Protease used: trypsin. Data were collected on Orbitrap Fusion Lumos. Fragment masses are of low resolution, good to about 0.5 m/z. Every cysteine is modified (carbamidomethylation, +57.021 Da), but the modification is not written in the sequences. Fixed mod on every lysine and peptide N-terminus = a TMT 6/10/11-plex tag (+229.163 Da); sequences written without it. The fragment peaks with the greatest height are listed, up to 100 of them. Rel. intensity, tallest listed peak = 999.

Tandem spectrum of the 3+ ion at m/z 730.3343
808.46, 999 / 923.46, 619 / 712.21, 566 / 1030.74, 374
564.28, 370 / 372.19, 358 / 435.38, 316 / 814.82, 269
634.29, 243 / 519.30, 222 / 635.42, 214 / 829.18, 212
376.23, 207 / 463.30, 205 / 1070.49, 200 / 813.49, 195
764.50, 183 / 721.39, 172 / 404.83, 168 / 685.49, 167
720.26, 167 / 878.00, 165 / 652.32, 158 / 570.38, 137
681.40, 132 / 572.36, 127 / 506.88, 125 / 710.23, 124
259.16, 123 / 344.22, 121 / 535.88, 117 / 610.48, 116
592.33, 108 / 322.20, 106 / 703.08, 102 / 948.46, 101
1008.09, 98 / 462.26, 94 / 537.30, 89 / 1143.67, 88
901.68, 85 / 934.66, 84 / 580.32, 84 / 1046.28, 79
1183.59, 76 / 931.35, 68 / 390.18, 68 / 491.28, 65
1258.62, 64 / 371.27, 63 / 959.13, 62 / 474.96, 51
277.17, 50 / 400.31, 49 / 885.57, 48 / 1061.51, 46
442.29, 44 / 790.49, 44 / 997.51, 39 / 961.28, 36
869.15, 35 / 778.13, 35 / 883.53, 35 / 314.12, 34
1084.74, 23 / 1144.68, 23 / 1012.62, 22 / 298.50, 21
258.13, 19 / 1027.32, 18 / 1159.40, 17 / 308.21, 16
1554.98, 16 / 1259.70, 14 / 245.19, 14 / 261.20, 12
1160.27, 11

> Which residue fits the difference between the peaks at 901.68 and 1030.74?
A gap of 129.06 fits glutamate (E), residue mass 129.04.

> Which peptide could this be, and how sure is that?
GIGLDESELDS[Phospho]EAELM[Oxidation]R, 99%

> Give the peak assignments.
259.16 a1; 322.20 y2; 372.19 a2; 400.31 b2; 435.38 y3; 474.96 y8-H3PO4++; 506.88 b8-H2O++; 564.28 y4; 570.38 b4; 572.36 b9++; 580.32 y9++; 685.49 b5; 764.50 y6; 778.13 b12++; 813.49 b13++; 829.18 b14-H3PO4++; 869.15 b14-H2O++; 878.00 b14++; 883.53 b7-H2O; 885.57 b15-H3PO4++; 901.68 b7; 931.35 y7; 934.66 b15++; 948.46 y8-H3PO4; 959.13 b16-H3PO4++; 1008.09 b16++; 1012.62 b8-H2O; 1030.74 b8; 1061.51 y9-H3PO4; 1143.67 b9; 1144.68 b9 iso1; 1258.62 b10; 1259.70 b10 iso1

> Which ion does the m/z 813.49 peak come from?
It is b13++ at m/z 813.49: the first 13 residues (GIGLDESELDSEA), charge 2+.

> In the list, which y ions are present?
y2, y3, y4, y6, y7 and y9.

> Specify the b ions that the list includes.
b2, b4, b5, b7, b8, b9, b10, b12, b13, b14, b15 and b16.